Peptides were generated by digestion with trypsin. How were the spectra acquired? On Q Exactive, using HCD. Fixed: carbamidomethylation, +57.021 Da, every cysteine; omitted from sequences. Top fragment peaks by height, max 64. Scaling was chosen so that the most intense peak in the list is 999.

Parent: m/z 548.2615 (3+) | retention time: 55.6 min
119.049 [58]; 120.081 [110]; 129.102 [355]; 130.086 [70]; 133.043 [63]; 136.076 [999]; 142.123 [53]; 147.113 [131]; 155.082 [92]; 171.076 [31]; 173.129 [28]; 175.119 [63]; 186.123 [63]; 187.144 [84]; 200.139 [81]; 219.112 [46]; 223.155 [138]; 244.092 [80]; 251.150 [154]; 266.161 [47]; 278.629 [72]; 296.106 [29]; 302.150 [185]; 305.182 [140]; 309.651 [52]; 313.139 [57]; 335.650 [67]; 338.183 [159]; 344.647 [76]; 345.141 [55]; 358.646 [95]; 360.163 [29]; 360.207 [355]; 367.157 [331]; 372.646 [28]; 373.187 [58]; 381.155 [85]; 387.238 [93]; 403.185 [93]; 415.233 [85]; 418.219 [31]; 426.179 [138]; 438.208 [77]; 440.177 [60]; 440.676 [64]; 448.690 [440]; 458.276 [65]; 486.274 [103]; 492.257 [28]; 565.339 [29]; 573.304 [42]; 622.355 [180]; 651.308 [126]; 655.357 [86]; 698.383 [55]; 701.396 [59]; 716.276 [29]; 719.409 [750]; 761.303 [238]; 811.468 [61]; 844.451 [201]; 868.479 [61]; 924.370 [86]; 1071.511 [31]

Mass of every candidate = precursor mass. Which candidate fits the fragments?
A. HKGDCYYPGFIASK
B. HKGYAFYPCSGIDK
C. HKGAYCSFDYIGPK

HKGDCYYPGFIASK, labeled A. Series b and y, matched ions: 11 for A, 2 for B and 2 for C.

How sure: confident, 99%
Peak identities: 120.081 (imm F), 129.102 (y1-H2O), 130.086 (y1-NH3), 133.043 (imm C(cam)), 136.076 (imm Y), 147.113 (y1), 155.082 (internal PG), 186.123 (internal KG), 266.161 (b2), 302.150 (internal PGF), 305.182 (y3), 360.207 (y7(2+)), 372.646 (b6-NH3(2+)), 381.155 (b6(2+)), 415.233 (internal PGFI), 438.208 (b4), 486.274 (internal PGFIA), 565.339 (y5), 573.304 (internal PGFIAS), 622.355 (y6), 701.396 (y7-H2O), 719.409 (y7), 761.303 (b6), 924.370 (b7)